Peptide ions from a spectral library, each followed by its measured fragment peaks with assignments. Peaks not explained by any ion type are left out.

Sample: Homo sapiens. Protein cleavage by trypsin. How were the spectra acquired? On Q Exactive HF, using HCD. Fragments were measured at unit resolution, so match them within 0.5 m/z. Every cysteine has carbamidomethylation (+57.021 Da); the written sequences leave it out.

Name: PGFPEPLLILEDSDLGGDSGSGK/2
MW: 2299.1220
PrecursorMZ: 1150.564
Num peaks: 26
120.19 31 Imm-F
129.13 100 y1-H2O
155.11 83 b2
186.12 23 y2-H2O
204.12 22 y2
274.20 22 a3 or y3-NH3
284.19 20 b3-H2O
291.24 17 y3
302.18 57 b3
348.18 30 y4
371.20 20 a4
399.16 33 b4
435.19 63 y5
500.27 30 a5
528.21 39 b5
550.24 50 y6
607.30 23 b6-H2O or y7
664.35 69 y8
738.38 17 b7
777.25 65 y9
851.47 17 b8
961.35 17 y11-H2O
979.35 35 y11
1094.37 30 y12
1223.44 30 y13
1336.52 58 y14
Estimated confidence: very strong

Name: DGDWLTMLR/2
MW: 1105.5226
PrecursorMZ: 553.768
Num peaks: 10
159.06 98 Imm-W
173.09 26 b2
175.10 37 y1
270.05 16 b3-H2O
271.14 19 y2-NH3
288.13 24 y2 or b3
419.10 30 y3
520.25 93 y4
633.33 100 y5
819.45 41 y6
Estimated confidence: very strong

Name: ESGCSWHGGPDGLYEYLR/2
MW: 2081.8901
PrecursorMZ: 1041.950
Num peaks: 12
175.12 27 y1
434.20 13 b4 or y3-NH3
451.30 23 y3
580.19 15 y4
688.83 20 y12++
895.50 13 y7-H2O
913.45 100 y7
1125.54 18 y9
1182.52 25 y10
1239.52 82 y11
1240.54 15 y11 isotope
1376.67 30 y12
Estimated confidence: very strong